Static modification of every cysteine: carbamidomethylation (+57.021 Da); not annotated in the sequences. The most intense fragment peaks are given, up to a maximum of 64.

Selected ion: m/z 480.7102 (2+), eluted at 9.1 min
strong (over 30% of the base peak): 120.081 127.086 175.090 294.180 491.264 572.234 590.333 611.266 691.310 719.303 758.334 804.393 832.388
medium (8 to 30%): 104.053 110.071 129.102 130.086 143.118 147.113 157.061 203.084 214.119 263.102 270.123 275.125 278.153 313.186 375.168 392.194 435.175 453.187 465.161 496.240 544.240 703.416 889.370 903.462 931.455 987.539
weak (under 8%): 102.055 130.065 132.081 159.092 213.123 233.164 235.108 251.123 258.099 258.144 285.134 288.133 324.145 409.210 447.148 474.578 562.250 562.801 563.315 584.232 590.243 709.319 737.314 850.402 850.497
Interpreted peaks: y1 147.113, y2 294.180, y3 409.210, y4 496.240, y5 611.266, y6 758.334, y7 889.370, b2 203.084, y1-H2O 129.102, y1-NH3 130.086, a2 175.090, int. FDSD 465.161, imm. M 104.053, imm. F 120.081
Candidates:
* AMFDSDFK: confident
Modified residues: none
Elemental formula: C43H61N9O14S
Mass error: -0.0 ppm
Share of listed intensity explained: 36%
Bond coverage: 7 of 7
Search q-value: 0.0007
Order taken from the database: none

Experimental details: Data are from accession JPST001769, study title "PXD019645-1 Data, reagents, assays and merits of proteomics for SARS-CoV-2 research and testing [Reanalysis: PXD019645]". Digestion was done with trypsin. The mass spectrometer was Orbitrap Fusion Lumos.